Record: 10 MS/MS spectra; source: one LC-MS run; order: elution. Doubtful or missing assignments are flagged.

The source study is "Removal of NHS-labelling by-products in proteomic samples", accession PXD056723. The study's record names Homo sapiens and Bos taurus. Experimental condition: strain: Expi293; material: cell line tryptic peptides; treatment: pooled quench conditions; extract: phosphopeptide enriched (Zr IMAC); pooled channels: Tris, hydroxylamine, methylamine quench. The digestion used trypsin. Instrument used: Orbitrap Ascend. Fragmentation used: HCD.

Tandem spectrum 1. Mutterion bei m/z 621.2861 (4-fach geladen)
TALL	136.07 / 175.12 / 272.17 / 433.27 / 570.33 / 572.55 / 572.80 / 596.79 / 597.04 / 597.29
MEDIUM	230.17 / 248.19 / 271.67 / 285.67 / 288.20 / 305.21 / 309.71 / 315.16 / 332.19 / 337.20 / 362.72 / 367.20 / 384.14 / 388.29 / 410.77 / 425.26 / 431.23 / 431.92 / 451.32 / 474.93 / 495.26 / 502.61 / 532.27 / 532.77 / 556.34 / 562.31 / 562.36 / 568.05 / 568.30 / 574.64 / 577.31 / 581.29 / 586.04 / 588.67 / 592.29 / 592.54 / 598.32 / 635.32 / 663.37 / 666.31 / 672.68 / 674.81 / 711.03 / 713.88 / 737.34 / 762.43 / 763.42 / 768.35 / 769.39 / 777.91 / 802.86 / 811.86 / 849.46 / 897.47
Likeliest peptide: (+304.21)-REEQTDTS(+79.97)DGESVTHHIR picked at isotope +1
Posterior probability: 50%
Could also be: (+304.21)-REEQTDT(+79.97)SDGESVTHHIR picked at isotope +1 30%
Labelled peaks, taking the likeliest candidate: 175.12 is y1; 288.20 is y2; 305.21 is intact tag; 332.19 is y5++; 425.26 is y3; 532.27 is b6++; 532.77 is b6++ iso1; 562.36 is a2; 663.37 is y5; 674.81 is b9-H3PO4++; 762.43 is y6; 849.46 is y7

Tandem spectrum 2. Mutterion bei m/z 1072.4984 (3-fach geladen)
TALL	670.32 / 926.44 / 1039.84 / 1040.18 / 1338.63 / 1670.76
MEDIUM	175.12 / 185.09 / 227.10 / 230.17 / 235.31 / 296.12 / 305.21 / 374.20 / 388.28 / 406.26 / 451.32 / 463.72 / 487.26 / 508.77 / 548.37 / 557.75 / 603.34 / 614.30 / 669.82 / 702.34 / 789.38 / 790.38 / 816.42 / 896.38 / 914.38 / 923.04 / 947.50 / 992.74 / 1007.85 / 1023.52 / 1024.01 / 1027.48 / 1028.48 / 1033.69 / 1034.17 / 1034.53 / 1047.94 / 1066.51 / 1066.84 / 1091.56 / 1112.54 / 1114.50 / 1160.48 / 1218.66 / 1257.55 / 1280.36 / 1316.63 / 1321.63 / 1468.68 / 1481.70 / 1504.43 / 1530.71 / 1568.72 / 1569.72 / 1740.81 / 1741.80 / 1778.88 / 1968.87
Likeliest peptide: (+304.21)-TQS(+79.97)GSSLSLASAATTEPESVHSGGTPSQR picked at isotope +1
Posterior probability: 70%
Could also be: (+304.21)-TQSGS(+79.97)SLSLASAATTEPESVHSGGTPSQR picked at isotope +1 25%
Labelled peaks, taking the likeliest candidate: 175.12 is y1; 305.21 is intact tag; 406.26 is b1; 463.72 is y9++; 487.26 is y4; 603.34 is b3-H3PO4; 669.82 is y13++; 670.32 is y13++ iso1; 702.34 is y7; 789.38 is y8; 790.38 is y8 iso1; 914.38 is b6-H2O; 926.44 is y9; 947.50 is b7-H3PO4; 1027.48 is b7-H2O; 1028.48 is b7-H2O iso1; 1034.53 is b8-H3PO4; 1112.54 is y11; 1114.50 is b8-H2O; 1218.66 is b10-H3PO4; 1316.63 is b10; 1338.63 is y13; 1568.72 is y15; 1569.72 is y15 iso1; 1740.81 is y17; 1741.80 is y17 iso1

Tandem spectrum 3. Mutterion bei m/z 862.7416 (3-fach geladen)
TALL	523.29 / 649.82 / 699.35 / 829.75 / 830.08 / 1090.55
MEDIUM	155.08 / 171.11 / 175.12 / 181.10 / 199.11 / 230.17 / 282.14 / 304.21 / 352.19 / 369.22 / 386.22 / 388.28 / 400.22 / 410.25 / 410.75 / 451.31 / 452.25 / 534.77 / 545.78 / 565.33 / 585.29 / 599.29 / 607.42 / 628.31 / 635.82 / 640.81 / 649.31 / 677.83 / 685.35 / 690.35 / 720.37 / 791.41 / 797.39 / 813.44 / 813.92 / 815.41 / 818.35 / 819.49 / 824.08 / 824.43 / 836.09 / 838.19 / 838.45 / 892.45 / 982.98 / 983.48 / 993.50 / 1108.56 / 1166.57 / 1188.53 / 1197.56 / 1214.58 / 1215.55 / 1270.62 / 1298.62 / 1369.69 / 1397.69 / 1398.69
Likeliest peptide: (+304.21)-RYWEEETVPTTAGAS(+79.97)PGPPR picked at isotope +1
Posterior probability: 99%
Intensity explained: 68%
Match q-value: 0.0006
Order not shown by the fragments: R1-E5, P9-A12, G13-S15, P16-G17
Labelled peaks: 155.08 is int(PG); 171.11 is int(PT-CO); 175.12 is y1; 181.10 is int(PT-H2O); 199.11 is int(PT); 352.19 is y3-NH3; 369.22 is y3; 523.29 is y5; 534.77 is b5++; 545.78 is y12-H3PO4++; 599.29 is b6++; 640.81 is b7-H2O++; 649.82 is b7++; 690.35 is b8-H2O++; 699.35 is b8++; 720.37 is y8-H3PO4; 791.41 is y9-H3PO4; 818.35 is y8; 829.75 is p-H3PO4+++; 830.08 is p-H3PO4+++ iso1; 892.45 is y10-H3PO4; 982.98 is b15-H3PO4++; 983.48 is b15-H3PO4++ iso1; 993.50 is y11-H3PO4; 1090.55 is y12-H3PO4; 1188.53 is y12; 1298.62 is b7; 1369.69 is a8; 1397.69 is b8; 1398.69 is b8 iso1

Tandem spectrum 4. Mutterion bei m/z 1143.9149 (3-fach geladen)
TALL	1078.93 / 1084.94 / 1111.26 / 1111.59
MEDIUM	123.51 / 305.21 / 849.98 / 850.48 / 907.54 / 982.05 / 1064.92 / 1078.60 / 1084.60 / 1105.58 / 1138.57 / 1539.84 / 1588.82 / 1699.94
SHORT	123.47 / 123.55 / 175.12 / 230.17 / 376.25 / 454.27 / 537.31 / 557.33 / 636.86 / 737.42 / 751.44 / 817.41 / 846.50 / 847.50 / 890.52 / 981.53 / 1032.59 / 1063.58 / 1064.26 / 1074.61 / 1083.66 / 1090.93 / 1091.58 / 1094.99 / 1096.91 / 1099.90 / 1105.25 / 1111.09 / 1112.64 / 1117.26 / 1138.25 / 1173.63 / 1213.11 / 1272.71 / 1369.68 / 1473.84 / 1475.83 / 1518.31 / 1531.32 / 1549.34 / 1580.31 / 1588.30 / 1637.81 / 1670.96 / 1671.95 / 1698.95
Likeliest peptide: (+304.21)-AATAARPPAPPPAPQPPS(+79.97)PTPS(+79.97)PPRPTLAR picked at isotope +1
Posterior probability: 75%
Could also be: (+304.21)-AATAARPPAPPPAPQPPS(+79.97)PT(+79.97)PSPPRPTLAR picked at isotope +1 10%; (+304.21)-AATAARPPAPPPAPQPPSPT(+79.97)PS(+79.97)PPRPTLAR picked at isotope +1 5%
Labelled peaks, taking the likeliest candidate: 175.12 is y1; 305.21 is intact tag; 376.25 is b1; 454.27 is y8++; 537.31 is y10-H3PO4++; 557.33 is y5; 737.42 is b13++; 846.50 is b6; 847.50 is b6 iso1; 849.98 is b15++; 850.48 is b15++ iso1; 890.52 is y8-NH3; 907.54 is y8; 981.53 is b18-H3PO4++; 1369.68 is y12; 1473.84 is b13; 1698.95 is b15; 1699.94 is b15 iso1

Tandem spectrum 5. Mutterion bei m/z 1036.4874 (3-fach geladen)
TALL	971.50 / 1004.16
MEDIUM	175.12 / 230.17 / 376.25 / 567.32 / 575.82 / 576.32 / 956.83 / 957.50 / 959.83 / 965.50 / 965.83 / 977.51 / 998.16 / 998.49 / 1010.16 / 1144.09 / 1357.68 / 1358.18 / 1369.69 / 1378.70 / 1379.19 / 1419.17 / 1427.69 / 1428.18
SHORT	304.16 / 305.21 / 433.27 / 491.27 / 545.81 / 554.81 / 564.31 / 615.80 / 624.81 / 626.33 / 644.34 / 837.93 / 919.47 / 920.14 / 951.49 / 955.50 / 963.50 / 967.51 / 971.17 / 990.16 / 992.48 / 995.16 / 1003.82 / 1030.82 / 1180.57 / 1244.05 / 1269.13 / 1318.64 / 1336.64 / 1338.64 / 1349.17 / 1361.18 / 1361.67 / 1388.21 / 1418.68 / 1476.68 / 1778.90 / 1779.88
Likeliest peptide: (+304.21)-AGMSSNQSISS(+79.97)PVLDAVPRT(+79.97)PSRER picked at isotope +1
Posterior probability: 40%
Could also be: (+304.21)-AGMS(+79.97)SNQSISSPVLDAVPRT(+79.97)PSRER picked at isotope +1 15%; (+304.21)-AGMSSNQSIS(+79.97)SPVLDAVPRT(+79.97)PSRER picked at isotope +1 10%; (+304.21)-AGMSS(+79.97)NQSISSPVLDAVPRT(+79.97)PSRER picked at isotope +1 10%
Labelled peaks, taking the likeliest candidate: 175.12 is y1; 304.16 is y2; 305.21 is intact tag; 376.25 is b1; 433.27 is b2; 564.31 is b3; 575.82 is y10-H3PO4++; 576.32 is y10-H3PO4++ iso1; 615.80 is y10-H2O++; 624.81 is y10++; 626.33 is y5-H2O; 644.34 is y5; 1180.57 is b9; 1336.64 is b11-H3PO4

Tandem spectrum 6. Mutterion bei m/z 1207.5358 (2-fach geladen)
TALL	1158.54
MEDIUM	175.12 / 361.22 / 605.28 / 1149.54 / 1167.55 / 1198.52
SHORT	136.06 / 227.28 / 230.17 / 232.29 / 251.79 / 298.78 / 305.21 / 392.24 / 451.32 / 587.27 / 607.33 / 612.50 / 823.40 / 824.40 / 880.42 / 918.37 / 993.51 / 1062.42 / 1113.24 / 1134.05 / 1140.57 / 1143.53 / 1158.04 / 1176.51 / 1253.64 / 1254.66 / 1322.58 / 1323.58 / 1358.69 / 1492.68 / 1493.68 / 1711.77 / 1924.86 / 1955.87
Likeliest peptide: (+304.21)-SSQSEGIFLGSES(+79.97)DEDSVR picked at isotope +1
Posterior probability: 60%
Could also be: (+304.21)-SSQSEGIFLGS(+79.97)ESDEDSVR picked at isotope +1 40%
Labelled peaks, taking the likeliest candidate: 175.12 is y1; 305.21 is intact tag; 361.22 is y3; 392.24 is b1; 587.27 is y5-H2O; 605.28 is y5; 607.33 is b3; 823.40 is b5; 824.40 is b5 iso1; 880.42 is b6; 918.37 is y8-H3PO4; 993.51 is b7; 1062.42 is y10-H3PO4; 1140.57 is b8; 1158.04 is p-H3PO4++; 1158.54 is p-H3PO4++ iso1; 1198.52 is p-NH3++; 1322.58 is y12-H3PO4; 1323.58 is y12-H3PO4 iso1; 1492.68 is y14-H3PO4; 1493.68 is y14-H3PO4 iso1

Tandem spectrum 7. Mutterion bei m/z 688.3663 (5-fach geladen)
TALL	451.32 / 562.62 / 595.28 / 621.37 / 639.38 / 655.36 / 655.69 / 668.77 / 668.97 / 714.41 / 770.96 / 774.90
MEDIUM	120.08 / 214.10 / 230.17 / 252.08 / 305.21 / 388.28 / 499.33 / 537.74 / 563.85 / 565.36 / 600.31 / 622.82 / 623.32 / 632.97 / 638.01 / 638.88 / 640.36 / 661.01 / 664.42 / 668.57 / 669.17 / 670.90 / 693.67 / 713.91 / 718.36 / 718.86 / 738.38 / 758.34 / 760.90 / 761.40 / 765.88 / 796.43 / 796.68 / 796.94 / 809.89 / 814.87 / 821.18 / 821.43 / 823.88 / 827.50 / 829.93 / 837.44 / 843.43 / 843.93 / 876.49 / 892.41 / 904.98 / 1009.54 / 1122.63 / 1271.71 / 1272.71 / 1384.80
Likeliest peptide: (+304.21)-STFAGS(+79.97)PERESIHILSVDEK(+304.21)NK(+304.21) picked at isotope +1
Posterior probability: 95%
Intensity explained: 56%
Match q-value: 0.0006
Order not shown by the fragments: S1-F3, A4-I12
Labelled peaks: 120.08 is immonium F; 305.21 is intact tag; 451.32 is y1; 499.33 is y3++; 563.85 is y4++; 565.36 is y2; 595.28 is b13+++; 621.37 is y5++; 632.97 is b14+++; 640.36 is b3; 668.57 is p-H3PO4^5; 668.77 is p-H3PO4^5 iso1; 668.97 is p-H3PO4^5 iso2; 669.17 is p-H3PO4^5 iso3; 670.90 is y6++; 714.41 is y7++; 718.36 is b11-H3PO4++; 718.86 is b11-H3PO4++ iso1; 758.34 is b11-H2O++; 770.96 is y8++; 774.90 is b12-H3PO4++; 814.87 is b12-H2O++; 823.88 is b12++; 827.50 is y9++; 837.44 is b6-H3PO4; 843.43 is b13-H3PO4++; 843.93 is b13-H3PO4++ iso1; 892.41 is b13++

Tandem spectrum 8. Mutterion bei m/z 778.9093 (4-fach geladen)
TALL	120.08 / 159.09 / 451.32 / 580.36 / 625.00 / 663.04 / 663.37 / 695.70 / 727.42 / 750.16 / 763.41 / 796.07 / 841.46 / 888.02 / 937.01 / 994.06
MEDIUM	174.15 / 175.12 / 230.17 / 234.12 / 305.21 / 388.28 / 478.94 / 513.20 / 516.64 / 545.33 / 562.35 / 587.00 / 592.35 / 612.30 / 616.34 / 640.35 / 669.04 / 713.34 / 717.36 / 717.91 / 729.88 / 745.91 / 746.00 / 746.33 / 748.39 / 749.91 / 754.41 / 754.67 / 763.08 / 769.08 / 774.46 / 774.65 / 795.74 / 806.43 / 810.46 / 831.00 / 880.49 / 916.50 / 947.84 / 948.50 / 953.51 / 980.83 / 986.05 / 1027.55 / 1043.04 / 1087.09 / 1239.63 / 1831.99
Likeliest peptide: (+304.21)-TK(+304.21)ENRQS(+79.97)IINPDWNFEK(+304.21) picked at isotope +1
Posterior probability: 55%
Could also be: (+304.21)-T(+79.97)K(+304.21)ENRQSIINPDWNFEK(+304.21) picked at isotope +1 45%
Labelled peaks, taking the likeliest candidate: 120.08 is immonium F; 159.09 is immonium W; 305.21 is intact tag; 451.32 is y1; 513.20 is int(NPDW); 562.35 is y2-H2O; 580.36 is y2; 587.00 is b9+++; 625.00 is b10+++; 695.70 is b12+++; 717.91 is b7-H3PO4++; 727.42 is y3; 774.46 is b8-H3PO4++; 795.74 is b14+++; 796.07 is b14+++ iso1; 831.00 is b9-H3PO4++; 841.46 is y4; 888.02 is b10-H3PO4++; 937.01 is b10++; 994.06 is b12-H3PO4++; 1027.55 is y5; 1043.04 is b12++; 1087.09 is b13-H3PO4++; 1239.63 is y7

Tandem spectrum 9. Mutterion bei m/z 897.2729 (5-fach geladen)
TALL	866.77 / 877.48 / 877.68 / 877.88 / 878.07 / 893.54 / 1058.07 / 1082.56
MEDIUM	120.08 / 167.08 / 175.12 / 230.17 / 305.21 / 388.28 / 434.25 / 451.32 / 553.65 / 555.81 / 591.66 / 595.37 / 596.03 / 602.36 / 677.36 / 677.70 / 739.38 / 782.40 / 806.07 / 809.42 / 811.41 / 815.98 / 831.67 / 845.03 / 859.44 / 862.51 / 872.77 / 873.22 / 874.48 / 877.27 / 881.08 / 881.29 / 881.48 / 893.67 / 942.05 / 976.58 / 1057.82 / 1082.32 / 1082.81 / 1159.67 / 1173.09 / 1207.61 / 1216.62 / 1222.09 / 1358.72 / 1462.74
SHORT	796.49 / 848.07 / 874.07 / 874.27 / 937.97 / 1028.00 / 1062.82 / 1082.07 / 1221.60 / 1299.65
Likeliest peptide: (+304.21)-EEK(+304.21)DK(+304.21)DDQEWESPS(+79.97)PPK(+304.21)PTVFISGVIAR picked at isotope +1
Posterior probability: 90%
Could also be: (+304.21)-EEK(+304.21)DK(+304.21)DDQEWES(+79.97)PSPPK(+304.21)PTVFISGVIAR picked at isotope +1 10%
Intensity explained: 58%
Order not shown by the fragments: E2-D4, K5-D7, Q8-E9, P13-S14, P18-V20, F21-I22, S23-A27
Labelled peaks, taking the likeliest candidate: 120.08 is immonium F; 175.12 is y1; 305.21 is intact tag; 434.25 is b1; 555.81 is b4++; 591.66 is b7+++; 596.03 is y14+++; 602.36 is y6; 677.36 is b9+++; 677.70 is b9+++ iso1; 739.38 is b10+++; 782.40 is b11+++; 796.49 is y12++; 811.41 is b12+++; 862.51 is y8; 877.48 is p-H3PO4^5; 877.68 is p-H3PO4^5 iso1; 877.88 is p-H3PO4^5 iso2; 878.07 is p-H3PO4^5 iso3; 893.54 is y14++; 893.67 is p-NH3^5; 976.58 is y16-H3PO4++; 1159.67 is y11; 1173.09 is b11++; 1207.61 is b12-H2O++; 1216.62 is b12++; 1299.65 is b14-H3PO4++

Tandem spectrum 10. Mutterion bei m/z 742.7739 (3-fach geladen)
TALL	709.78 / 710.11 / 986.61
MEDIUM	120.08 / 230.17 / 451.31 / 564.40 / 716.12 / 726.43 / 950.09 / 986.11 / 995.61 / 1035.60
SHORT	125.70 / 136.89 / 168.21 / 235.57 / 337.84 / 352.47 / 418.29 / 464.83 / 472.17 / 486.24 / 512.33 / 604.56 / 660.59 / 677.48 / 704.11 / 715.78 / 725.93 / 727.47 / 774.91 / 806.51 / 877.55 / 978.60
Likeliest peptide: (+304.21)-LAVRPLS(+79.97)VQAEILK(+304.21) picked at isotope +1
Posterior probability: 99%
Intensity explained: 60%
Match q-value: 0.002
Order not shown by the fragments: A2-Q9
Labelled peaks: 418.29 is b1; 451.31 is y1; 512.33 is b7-H3PO4++; 564.40 is y2; 677.48 is y3; 709.78 is p-H3PO4+++; 710.11 is p-H3PO4+++ iso1; 725.93 is b11-H3PO4++; 726.43 is b11-H3PO4++ iso1; 727.47 is b4-NH3; 774.91 is b11++; 806.51 is y4; 877.55 is y5